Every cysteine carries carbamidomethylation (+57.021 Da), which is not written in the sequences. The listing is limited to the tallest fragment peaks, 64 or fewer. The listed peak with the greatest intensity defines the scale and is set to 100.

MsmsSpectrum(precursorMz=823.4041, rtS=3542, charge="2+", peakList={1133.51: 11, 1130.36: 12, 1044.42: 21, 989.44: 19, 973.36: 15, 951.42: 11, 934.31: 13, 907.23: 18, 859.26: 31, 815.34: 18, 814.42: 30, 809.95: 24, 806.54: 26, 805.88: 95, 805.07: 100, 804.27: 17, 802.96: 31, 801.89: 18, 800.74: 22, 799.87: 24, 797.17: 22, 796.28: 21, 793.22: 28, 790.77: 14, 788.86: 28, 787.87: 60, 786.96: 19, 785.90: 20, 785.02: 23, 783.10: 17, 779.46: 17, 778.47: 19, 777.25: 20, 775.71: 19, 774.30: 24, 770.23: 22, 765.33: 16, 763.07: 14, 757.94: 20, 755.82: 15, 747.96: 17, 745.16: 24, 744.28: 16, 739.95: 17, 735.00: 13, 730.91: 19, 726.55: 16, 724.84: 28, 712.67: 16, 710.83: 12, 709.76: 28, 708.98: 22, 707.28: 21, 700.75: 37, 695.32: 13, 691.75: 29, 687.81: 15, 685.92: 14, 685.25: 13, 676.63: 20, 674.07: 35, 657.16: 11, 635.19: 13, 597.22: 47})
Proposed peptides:
#1 EVADTSALNAQLEER, 0.45
#2 EVADTSALNAQIEER, 0.45
Leucine and isoleucine cannot be told apart here.
Assigned peaks (first sequence):
y6	745.16
y7	859.26
y10	1130.36
y5-17	657.16
b7 or y5	674.07
parent-18^2+	814.42

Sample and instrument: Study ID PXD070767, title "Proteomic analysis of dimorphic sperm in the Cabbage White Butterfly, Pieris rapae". Source species: Pieris rapae rapae. Experimental condition: health: wild-caught adult male. Peptides were generated by digestion with trypsin. For these measurements the instrument was Orbitrap Fusion Lumos and fragmentation was done by CID. Low-resolution MS/MS; allow 0.5 m/z on fragment masses.